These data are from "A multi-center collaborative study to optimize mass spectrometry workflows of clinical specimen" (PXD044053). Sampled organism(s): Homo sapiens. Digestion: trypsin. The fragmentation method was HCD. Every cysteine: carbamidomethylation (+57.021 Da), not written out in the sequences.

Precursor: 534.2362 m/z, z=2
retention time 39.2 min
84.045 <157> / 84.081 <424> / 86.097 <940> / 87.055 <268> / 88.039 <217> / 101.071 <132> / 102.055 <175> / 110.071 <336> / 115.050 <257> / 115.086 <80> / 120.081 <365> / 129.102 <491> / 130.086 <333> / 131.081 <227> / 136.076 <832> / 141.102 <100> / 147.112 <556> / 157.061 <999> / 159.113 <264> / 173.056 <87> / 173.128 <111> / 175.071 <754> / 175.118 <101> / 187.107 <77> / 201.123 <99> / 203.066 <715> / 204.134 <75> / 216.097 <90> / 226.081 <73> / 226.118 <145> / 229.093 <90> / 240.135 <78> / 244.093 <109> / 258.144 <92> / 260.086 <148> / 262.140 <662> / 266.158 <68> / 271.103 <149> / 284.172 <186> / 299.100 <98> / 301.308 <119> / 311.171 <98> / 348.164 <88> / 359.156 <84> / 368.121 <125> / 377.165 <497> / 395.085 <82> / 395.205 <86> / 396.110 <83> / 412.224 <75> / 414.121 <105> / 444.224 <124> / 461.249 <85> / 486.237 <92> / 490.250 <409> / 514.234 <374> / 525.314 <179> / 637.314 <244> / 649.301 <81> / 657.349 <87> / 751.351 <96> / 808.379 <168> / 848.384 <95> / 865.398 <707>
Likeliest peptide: SDGGNFLDDK (0.99)
Formula: C44H66N12O19; Calculated monoisotopic mass: 1066.4567 Da; Explained intensity: 57%; Bonds covered: 8 of 9; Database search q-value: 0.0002; Source protein: Testican-3 (SPOCK3, Q9BQ16); Location: 33-42; Precursor neutral mass: 1066.458 Da; Residues whose order the peaks leave open: S1-D2
Annotated peaks:
84.045 <157> unknown / 84.081 <424> Imm-K-17 / 86.097 <940> Imm-L/I / 87.055 <268> Imm-N / 88.039 <217> Imm-D / 101.071 <132> unknown / 102.055 <175> unknown / 110.071 <336> unknown / 115.050 <257> int. GG / 115.086 <80> unknown / 120.081 <365> Imm-F / 129.102 <491> y1-18 / 130.086 <333> y1-17 / 131.081 <227> unknown / 136.076 <832> unknown / 141.102 <100> unknown / 147.112 <556> y1 / 157.061 <999> unknown / 159.113 <264> unknown / 173.056 <87> int. DG / 173.128 <111> unknown / 175.071 <754> a2 / 175.118 <101> unknown / 187.107 <77> unknown / 201.123 <99> unknown / 203.066 <715> b2 / 204.134 <75> unknown / 216.097 <90> unknown / 226.081 <73> unknown / 226.118 <145> unknown / 229.093 <90> int. GGN / 240.135 <78> unknown / 244.093 <109> unknown / 258.144 <92> unknown / 260.086 <148> b3 / 262.140 <662> y2 / 266.158 <68> unknown / 271.103 <149> unknown / 284.172 <186> unknown / 299.100 <98> b4-18 / 301.308 <119> unknown / 311.171 <98> unknown / 348.164 <88> unknown / 359.156 <84> y3-18 / 368.121 <125> unknown / 377.165 <497> y3 / 395.085 <82> unknown / 395.205 <86> unknown / 396.110 <83> unknown / 412.224 <75> unknown / 414.121 <105> b5-17 / 444.224 <124> unknown / 461.249 <85> unknown / 486.237 <92> unknown / 490.250 <409> y4 / 514.234 <374> unknown / 525.314 <179> unknown / 637.314 <244> y5 / 649.301 <81> unknown / 657.349 <87> unknown / 751.351 <96> y6 / 808.379 <168> y7 / 848.384 <95> y8-17 / 865.398 <707> y8